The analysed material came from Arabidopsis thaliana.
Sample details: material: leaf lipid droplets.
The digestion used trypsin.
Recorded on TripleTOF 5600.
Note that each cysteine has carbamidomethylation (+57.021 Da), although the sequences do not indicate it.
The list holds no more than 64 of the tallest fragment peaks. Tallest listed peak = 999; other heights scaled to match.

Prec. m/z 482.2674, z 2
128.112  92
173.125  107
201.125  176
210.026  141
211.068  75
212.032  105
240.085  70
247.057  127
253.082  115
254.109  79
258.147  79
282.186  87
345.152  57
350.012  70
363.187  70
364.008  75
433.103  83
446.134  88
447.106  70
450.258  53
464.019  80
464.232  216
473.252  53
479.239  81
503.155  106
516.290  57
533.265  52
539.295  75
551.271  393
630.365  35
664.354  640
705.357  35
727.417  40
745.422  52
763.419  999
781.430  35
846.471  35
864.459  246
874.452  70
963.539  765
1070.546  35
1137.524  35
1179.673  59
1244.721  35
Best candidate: VTVISTSEK
Confidence: 99%
Elemental formula: C41H74N10O16
Explained intensity: 63%
Protein's organism: Arabidopsis thaliana
Order not shown by the fragments: S7-K9
Matched peaks:
201.125  b2
258.147  y2-18
282.186  b3-18
363.187  y3
464.232  y4
533.265  y5-18
551.271  y5
664.354  y6
745.422  y7-18
763.419  y7
846.471  y8-18
864.459  y8
963.539  parent